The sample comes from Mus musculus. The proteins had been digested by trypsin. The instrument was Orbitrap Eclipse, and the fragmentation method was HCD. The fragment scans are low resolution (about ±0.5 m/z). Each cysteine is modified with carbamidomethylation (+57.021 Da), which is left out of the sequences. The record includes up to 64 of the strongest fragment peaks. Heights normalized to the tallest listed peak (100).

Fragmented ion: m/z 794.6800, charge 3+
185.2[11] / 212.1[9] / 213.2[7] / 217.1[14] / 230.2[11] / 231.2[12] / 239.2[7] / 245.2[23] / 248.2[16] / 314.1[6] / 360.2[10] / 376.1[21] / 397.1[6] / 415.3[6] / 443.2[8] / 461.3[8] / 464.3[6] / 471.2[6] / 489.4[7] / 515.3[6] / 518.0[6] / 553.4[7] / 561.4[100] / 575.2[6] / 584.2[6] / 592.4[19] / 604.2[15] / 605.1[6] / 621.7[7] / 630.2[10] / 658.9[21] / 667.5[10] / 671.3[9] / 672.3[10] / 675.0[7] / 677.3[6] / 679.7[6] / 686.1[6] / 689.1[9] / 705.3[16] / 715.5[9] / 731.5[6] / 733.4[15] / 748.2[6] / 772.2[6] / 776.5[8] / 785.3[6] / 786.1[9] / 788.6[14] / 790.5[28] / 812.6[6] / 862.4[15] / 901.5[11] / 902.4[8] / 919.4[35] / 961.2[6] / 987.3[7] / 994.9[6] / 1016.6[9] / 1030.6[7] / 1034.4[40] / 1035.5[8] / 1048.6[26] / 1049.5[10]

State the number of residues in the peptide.
The peptide has 21 residues.

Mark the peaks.
ion	m/z
y2	248.2
y4	464.3
y5	561.4
y7	790.5
y9	1048.6
y10++	575.2
y12++	675.0
b2	245.2
b3	376.1
b4	489.4
b5	604.2
b6	733.4
b7	862.4
b9	1034.4
b10++	553.4
y2-H2O	230.2
y2-NH3	231.2
y3-NH3	360.2
b4-H2O	471.2
b12-H2O++	658.9
a2	217.1
a4	461.3
a6	705.3
y8-H2O or b8-H2O	901.5
y8 or b8	919.4
b5 isotope	605.1
b9 isotope	1035.5
y9 isotope	1049.5

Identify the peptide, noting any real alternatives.
PFMLDEEGDAQTEETQPSETK
Chance of being right: 99%

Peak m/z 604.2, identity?
The ion b5 accounts for m/z 604.2: the first 5 residues (PFMLD), charge 1+.

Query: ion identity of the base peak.
m/z: 561.4 | Ion: y5 | Description: the last 5 residues (PSETK), charge 1+

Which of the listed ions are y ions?
y2, y4, y5, y7, y9, y10 and y12.

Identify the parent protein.
Eukaryotic translation initiation factor 2 subunit 2 (Eif2s2, Q99L45), residues 22 to 42.